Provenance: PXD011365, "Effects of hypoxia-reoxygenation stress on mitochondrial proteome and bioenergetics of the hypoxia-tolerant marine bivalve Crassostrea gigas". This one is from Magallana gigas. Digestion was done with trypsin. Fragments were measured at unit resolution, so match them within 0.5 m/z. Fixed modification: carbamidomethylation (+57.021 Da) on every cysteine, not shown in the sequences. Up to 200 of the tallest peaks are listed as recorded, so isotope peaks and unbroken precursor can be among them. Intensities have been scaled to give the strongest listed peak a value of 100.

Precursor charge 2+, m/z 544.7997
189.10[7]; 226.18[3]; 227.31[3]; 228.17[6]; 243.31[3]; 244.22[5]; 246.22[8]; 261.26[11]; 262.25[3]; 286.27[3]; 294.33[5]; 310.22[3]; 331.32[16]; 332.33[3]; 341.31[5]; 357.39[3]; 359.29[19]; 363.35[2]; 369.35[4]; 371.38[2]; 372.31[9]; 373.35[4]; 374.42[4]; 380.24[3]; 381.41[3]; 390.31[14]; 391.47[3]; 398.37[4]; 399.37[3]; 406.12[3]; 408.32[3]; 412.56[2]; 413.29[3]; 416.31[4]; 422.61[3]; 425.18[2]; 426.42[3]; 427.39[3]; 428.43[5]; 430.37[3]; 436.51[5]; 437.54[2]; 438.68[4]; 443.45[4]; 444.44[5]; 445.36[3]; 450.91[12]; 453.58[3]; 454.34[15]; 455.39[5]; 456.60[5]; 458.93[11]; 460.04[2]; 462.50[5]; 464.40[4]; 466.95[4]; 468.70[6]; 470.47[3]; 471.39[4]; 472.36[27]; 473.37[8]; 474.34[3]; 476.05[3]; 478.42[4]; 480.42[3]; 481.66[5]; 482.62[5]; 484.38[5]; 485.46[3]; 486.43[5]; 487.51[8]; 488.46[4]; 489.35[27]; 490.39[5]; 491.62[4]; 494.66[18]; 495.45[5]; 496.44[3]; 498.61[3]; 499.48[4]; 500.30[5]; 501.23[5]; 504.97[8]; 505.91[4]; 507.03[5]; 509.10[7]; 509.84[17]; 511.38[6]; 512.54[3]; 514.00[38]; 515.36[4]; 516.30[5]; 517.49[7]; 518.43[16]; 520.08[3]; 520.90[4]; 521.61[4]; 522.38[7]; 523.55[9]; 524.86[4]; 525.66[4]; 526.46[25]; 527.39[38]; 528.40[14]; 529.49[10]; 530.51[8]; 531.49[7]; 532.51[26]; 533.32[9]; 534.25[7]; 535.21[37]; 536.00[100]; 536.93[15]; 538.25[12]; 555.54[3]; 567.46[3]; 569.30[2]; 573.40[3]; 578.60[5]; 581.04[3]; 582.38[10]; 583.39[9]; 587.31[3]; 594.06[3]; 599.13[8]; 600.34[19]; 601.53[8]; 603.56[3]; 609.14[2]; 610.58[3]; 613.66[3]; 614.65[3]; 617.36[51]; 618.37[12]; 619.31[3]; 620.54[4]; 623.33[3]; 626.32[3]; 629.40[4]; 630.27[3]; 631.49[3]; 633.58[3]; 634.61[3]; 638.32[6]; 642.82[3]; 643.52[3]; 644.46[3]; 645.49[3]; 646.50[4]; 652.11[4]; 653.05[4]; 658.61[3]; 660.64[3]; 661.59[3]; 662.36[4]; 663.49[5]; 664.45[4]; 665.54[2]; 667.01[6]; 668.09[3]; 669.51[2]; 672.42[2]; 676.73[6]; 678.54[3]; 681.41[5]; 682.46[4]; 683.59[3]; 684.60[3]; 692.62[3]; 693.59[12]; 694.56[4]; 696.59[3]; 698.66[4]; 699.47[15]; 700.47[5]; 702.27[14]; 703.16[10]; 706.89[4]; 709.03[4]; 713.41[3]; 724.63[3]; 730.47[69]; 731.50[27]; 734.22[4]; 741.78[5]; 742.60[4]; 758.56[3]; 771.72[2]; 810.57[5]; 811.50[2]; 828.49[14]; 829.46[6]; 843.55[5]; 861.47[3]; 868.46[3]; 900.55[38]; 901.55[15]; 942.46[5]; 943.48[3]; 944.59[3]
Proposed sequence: TSGLLQVENK
Estimated confidence: 0.99
PTMs: none
Calculated monoisotopic mass: 1087.5873 Da
Mass error: -2.3 ppm
Share of listed intensity explained: 38%
Organism: Magallana gigas
Measured neutral mass: 1087.585 Da
Order not shown by the fragments: T1-S2, N9-K10
Identified fragments: y2 (261.26), y3 (390.31), y4 (489.35), y5 (617.36), y6 (730.47), y7 (843.55), y8 (900.55), y8(2+) (450.91), b2 (189.10), b4 (359.29), b5 (472.36), b6 (600.34), b7 (699.47), b8 (828.49), b3-H2O (228.17), b5-H2O (454.34), b6-H2O (582.38), a4 (331.32), parent-H2O(2+) (536.00), y3 M+1 (391.47), b5-H2O M+1 (455.39), b5 M+1 (473.37), y4 M+1 (490.39), b6 M+1 (601.53), y5 M+1 (618.37), b7 M+1 (700.47), y6 M+1 (731.50), b8 M+1 (829.46), y8 M+1 (901.55)